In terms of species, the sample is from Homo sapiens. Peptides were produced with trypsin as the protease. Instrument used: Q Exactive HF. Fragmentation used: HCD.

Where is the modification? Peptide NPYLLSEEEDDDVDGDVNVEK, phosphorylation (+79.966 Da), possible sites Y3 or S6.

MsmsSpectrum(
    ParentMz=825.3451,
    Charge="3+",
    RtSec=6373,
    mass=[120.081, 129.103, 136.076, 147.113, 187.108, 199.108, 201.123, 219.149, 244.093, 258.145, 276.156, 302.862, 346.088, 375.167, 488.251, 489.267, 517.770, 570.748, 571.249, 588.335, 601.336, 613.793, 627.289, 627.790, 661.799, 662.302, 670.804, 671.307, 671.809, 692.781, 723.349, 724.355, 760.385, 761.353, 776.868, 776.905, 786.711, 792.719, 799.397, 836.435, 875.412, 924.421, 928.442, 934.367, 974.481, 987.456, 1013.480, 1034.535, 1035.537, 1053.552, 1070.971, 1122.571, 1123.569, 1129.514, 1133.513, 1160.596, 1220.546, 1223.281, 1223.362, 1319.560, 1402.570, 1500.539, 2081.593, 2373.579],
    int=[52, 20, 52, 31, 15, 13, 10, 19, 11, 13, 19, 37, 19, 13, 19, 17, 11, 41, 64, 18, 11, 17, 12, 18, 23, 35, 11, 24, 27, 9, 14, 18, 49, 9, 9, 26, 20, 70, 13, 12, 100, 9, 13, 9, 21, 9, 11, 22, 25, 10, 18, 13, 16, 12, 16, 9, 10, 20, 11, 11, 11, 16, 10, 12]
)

The modification sits at S6, so the peptide is NPYLLS(+79.97)EEEDDDVDGDVNVEK. The signal assigned to b3 at 375.167, b4 at 488.251 and b5 at 601.336 is compatible with S6 and not with Y3.

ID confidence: secure
Peak labels:
129.10  y1-H2O
136.08  immonium Y
147.11  y1
258.15  y2-H2O
276.16  y2
346.09  internal-DDD
375.17  b3
488.25  b4
489.27  y4
588.34  y5
601.34  b5
760.39  y7
799.40  b7-H3PO4
875.41  y8
928.44  b8-H3PO4
974.48  y9
1319.56  y12
1402.57  b12-H3PO4
1500.54  b12